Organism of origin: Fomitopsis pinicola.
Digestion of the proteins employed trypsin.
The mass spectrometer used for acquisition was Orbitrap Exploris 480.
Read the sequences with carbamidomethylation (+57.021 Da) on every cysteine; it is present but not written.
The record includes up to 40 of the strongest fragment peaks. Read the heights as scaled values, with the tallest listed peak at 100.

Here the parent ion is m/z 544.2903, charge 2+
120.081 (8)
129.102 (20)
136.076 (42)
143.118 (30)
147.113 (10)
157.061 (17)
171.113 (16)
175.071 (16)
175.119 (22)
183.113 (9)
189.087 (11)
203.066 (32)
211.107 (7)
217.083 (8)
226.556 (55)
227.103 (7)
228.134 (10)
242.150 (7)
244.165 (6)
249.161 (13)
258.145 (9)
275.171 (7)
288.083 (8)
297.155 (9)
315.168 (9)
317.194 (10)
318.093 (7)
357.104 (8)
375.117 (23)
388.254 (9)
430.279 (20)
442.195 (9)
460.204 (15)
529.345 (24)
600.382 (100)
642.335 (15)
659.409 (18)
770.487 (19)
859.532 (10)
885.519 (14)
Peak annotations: y1 at 175.119 | y3 at 317.194 | y4 at 430.279 | y5 at 529.345 | y6 at 600.382 | y8 at 770.487 | y9 at 885.519 | b2 at 203.066 | b3 at 318.093 | b4 at 375.117 | b4-H2O at 357.104 | a2 at 175.071 | internal GI-CO at 143.118 | internal GI at 171.113 | internal GIA at 242.150 | internal DDG at 288.083
Peptide call: SDDGIAVIAAR
Match probability: 0.99
Not ruled out: -
PTMs: none
Chemical formula: C45H78N14O17
Cleavages seen: 8 of 10
Protein: Uncharacterized protein (FOMPIDRAFT_1156848, S8FTQ8)
Protein positions: 101-111
Precursor neutral mass: 1086.566 Da
Order not fixed by the main ion series: S1-D2